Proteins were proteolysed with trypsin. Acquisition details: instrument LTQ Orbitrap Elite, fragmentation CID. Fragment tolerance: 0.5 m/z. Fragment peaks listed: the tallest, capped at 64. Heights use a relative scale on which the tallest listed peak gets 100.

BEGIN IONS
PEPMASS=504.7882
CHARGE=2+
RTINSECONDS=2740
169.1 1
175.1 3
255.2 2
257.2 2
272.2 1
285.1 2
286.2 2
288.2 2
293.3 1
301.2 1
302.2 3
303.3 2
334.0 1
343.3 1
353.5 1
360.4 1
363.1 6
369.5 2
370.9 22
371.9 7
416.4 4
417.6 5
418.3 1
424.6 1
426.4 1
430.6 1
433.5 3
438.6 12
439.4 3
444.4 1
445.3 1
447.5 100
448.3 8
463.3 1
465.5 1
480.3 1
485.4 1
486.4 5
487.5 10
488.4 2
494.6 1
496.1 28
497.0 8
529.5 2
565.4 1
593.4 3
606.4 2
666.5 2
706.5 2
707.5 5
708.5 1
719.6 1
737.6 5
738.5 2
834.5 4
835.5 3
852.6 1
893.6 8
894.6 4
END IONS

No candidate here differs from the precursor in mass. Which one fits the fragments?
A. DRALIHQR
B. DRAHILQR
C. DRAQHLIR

DRAHILQR, listed as B. How many b and y ions match? 15 for A, 18 for B and 12 for C.

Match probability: 0.99
Matched peaks:
| m/z | ion |
|---|---|
| 175.1 | y1+ |
| 416.4 | y3+ |
| 529.5 | y4+ |
| 666.5 | y5+ |
| 737.6 | y6+ |
| 369.5 | y6++ |
| 893.6 | y7+ |
| 447.5 | y7++ |
| 593.4 | b5+ |
| 834.5 | b7+ |
| 285.1 | y2-H2O+ |
| 496.1 | precursor-H2O++ |
| 738.5 | y6+ 13C |
| 835.5 | b7+ 13C |
| 894.6 | y7+ 13C |